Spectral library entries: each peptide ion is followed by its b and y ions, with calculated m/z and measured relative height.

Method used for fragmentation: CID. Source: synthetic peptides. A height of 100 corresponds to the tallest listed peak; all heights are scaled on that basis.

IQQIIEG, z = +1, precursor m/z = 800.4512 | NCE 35
moz:725.419 I:100 ann:b6
moz:596.377 I:69 ann:b5
moz:483.293 I:39 ann:b4
moz:370.208 I:20 ann:b3
moz:559.309 I:12 ann:y5
moz:242.150 I:5 ann:b2

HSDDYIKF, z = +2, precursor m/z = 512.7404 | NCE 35
moz:731.299 I:100 ann:b6
moz:294.181 I:21 ann:y2
moz:455.152 I:16 ann:b4
moz:430.201 I:12 ann:b7++
moz:618.215 I:12 ann:b5
moz:859.394 I:12 ann:b7
moz:570.329 I:11 ann:y4
moz:887.415 I:10 ann:y7
moz:166.086 I:6 ann:y1
moz:800.383 I:6 ann:y6
moz:225.098 I:5 ann:b2
moz:685.356 I:5 ann:y5
moz:340.125 I:3 ann:b3
moz:407.265 I:3 ann:y3
moz:366.153 I:1 ann:b6++

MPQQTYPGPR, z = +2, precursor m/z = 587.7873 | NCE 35
moz:522.267 I:100 ann:y9++
moz:426.246 I:62 ann:y4
moz:818.416 I:29 ann:y7
moz:690.357 I:28 ann:y6
moz:946.474 I:18 ann:y8
moz:749.329 I:13 ann:b6
moz:473.741 I:11 ann:y8++
moz:485.218 I:10 ann:b4
moz:1043.527 I:7 ann:y9
moz:357.159 I:6 ann:b3
moz:329.193 I:4 ann:y3
moz:229.101 I:3 ann:b2
moz:272.172 I:3 ann:y2
moz:409.711 I:2 ann:y7++
moz:846.381 I:2 ann:b7
moz:903.403 I:2 ann:b8
moz:175.119 I:1 ann:y1
moz:1000.456 I:1 ann:b9

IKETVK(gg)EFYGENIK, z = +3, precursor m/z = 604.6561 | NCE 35
moz:723.367 I:100 ann:y6
moz:560.304 I:81 ann:y5
moz:545.301 I:53 ann:b8++
moz:626.832 I:35 ann:b9++
moz:571.345 I:31 ann:b5
moz:785.891 I:28 ann:y12++
moz:870.436 I:28 ann:y7
moz:472.277 I:22 ann:b4
moz:621.312 I:20 ann:y9++
moz:776.886 I:18 ann:b12++
moz:833.428 I:12 ann:b13++
moz:999.478 I:12 ann:y8
moz:242.186 I:8 ann:b2
moz:362.187 I:8 ann:y6++
moz:407.245 I:8 ann:b6++
moz:435.721 I:8 ann:y7++
moz:721.370 I:8 ann:y11++
moz:849.938 I:8 ann:y13++
moz:503.282 I:7 ann:y4
moz:813.483 I:7 ann:b6
moz:942.525 I:7 ann:b7
moz:655.343 I:5 ann:b10++
moz:670.846 I:5 ann:y10++
moz:371.229 I:4 ann:b3
moz:374.240 I:4 ann:y3
moz:719.864 I:4 ann:b11++
moz:1089.594 I:3 ann:b8
moz:500.243 I:2 ann:y8++
moz:260.197 I:1 ann:y2
moz:286.176 I:1 ann:b5++

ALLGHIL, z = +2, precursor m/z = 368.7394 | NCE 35
moz:552.350 I:100 ann:y5
moz:185.128 I:38 ann:b2
moz:439.266 I:19 ann:y4
moz:298.213 I:9 ann:b3
moz:276.679 I:5 ann:y5++
moz:333.221 I:3 ann:y6++
moz:605.377 I:2 ann:b6
moz:382.245 I:1 ann:y3

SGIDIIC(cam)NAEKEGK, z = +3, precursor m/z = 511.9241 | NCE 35
moz:638.814 I:100 ann:y11++
moz:695.356 I:27 ann:y12++
moz:524.758 I:19 ann:y9++
moz:581.300 I:12 ann:y10++
moz:468.216 I:10 ann:y8++
moz:723.867 I:9 ann:y13++
moz:486.256 I:7 ann:b5
moz:258.145 I:5 ann:b3
moz:373.172 I:5 ann:b4
moz:204.134 I:2 ann:y2
moz:665.819 I:2 ann:b12++
moz:599.340 I:1 ann:b6